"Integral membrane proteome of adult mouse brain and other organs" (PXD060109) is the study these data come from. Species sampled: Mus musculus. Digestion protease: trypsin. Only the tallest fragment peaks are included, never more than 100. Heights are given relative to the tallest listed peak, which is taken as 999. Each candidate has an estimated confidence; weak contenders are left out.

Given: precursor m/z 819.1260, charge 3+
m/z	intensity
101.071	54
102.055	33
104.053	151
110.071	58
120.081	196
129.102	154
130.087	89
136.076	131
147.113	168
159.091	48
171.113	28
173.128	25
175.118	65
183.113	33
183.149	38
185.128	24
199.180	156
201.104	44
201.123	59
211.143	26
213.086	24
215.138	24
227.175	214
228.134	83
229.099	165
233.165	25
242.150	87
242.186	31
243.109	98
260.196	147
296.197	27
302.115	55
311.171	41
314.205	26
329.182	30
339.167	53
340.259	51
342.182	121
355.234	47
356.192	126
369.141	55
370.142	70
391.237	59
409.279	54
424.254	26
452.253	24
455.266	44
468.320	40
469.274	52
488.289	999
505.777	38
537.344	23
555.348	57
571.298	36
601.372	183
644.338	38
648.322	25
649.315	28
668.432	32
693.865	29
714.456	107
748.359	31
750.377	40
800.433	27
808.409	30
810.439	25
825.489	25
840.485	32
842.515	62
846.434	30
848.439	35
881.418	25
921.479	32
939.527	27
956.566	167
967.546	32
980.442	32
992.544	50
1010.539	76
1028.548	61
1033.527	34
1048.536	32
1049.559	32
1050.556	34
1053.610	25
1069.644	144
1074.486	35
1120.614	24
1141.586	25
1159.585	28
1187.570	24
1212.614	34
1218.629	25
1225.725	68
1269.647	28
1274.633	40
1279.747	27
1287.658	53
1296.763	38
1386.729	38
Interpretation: LLLQSLGDSTMAGVLNQLLPMIK
Confidence: very high
Elemental formula: C109H191N27O32S2
Precursor error: -1.1 ppm
Bond coverage: 19 of 22
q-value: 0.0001
Protein's organism: Mus musculus
Observed mass: 2454.356 Da
Stretches of unproven order: G7-D8, S9-T10
Fragment ions: 101.07 -> Q immonium | 104.05 -> M immonium | 129.10 -> y1-H2O | 130.09 -> y1-NH3 | 147.11 -> y1 | 171.11 -> int(LG) | 173.13 -> int(SL-CO) | 183.11 -> int(SL-H2O) | 183.15 -> int(LP-CO) | 199.18 -> a2 | 201.10 -> int(PM-CO) | 201.12 -> int(SL) | 211.14 -> int(LP) | 227.18 -> b2 | 228.13 -> int(LN) | 229.10 -> int(PM) | 242.15 -> int(LQ) | 242.19 -> y2-H2O | 243.11 -> int(NQ) | 260.20 -> y2 | 311.17 -> int(LQS-H2O) | 329.18 -> int(LQS) | 340.26 -> b3 | 342.18 -> int(LPM) | 355.23 -> int(LLQ) | 356.19 -> int(LNQ) | 391.24 -> y3 | 455.27 -> int(LLPM) | 468.32 -> b4 | 469.27 -> int(LNQL) | 488.29 -> y4 | 537.34 -> b5-H2O | 555.35 -> b5 | 601.37 -> y5 | 668.43 -> b6 | 714.46 -> y6 | 825.49 -> y7-NH3 | 840.49 -> b8 | 842.52 -> y7 | 939.53 -> y8-NH3 | 956.57 -> y8 | 1010.54 -> b10-H2O | 1028.55 -> b10 | 1049.56 -> y20-H2O^2 | 1069.64 -> y9 | 1141.59 -> b11-H2O | 1212.61 -> b12-H2O | 1225.73 -> y11 | 1269.65 -> b13-H2O | 1279.75 -> y12-NH3 | 1287.66 -> b13 | 1296.76 -> y12 | 1386.73 -> b14